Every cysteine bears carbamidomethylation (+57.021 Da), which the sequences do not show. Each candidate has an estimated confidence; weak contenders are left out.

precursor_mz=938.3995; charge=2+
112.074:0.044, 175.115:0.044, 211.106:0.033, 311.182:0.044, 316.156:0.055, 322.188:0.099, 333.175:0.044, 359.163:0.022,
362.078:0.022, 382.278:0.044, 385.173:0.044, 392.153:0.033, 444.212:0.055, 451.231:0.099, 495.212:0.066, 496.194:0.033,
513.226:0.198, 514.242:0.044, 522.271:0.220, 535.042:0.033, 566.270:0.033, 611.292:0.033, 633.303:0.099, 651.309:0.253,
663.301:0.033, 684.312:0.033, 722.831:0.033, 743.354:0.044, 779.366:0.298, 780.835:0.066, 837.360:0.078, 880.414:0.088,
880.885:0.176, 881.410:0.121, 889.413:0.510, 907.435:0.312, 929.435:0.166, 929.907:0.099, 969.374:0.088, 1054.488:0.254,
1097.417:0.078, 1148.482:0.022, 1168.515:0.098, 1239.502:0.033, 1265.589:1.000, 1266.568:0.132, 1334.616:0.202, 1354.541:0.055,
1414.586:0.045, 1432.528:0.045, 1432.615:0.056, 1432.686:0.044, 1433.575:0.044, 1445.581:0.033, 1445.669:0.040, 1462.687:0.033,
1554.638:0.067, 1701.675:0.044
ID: SDIQS[+79.9663]PNFQQEAEFR (confidence 0.99)
PTMs: phosphorylation on S5
Theoretical neutral mass: 1874.7836 Da
Mass error: +0.4 ppm
Bonds covered: 13 of 14
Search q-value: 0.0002
Order taken from the database: S1-D2
Marked peaks: 175.115 = y1; 316.156 = b3; 322.188 = y2; 444.212 = b4; 451.231 = y3; 513.226 = b5-H3PO4; 522.271 = y4; 633.303 = y10++; 651.309 = y5; 779.366 = y6; 780.835 = y12++; 837.360 = y13++; 889.413 = p-H3PO4++; 907.435 = y7; 969.374 = b8; 1054.488 = y8; 1097.417 = b9; 1168.515 = y9; 1265.589 = y10; 1334.616 = y11-H3PO4; 1354.541 = b11; 1414.586 = y11-H2O; 1432.615 = y11; 1462.687 = y12-H3PO4; 1554.638 = b13; 1701.675 = b14

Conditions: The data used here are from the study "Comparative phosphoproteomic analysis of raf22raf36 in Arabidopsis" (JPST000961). The sample is from Arabidopsis thaliana. The peptides result from digestion with trypsin. Run on TripleTOF 5600.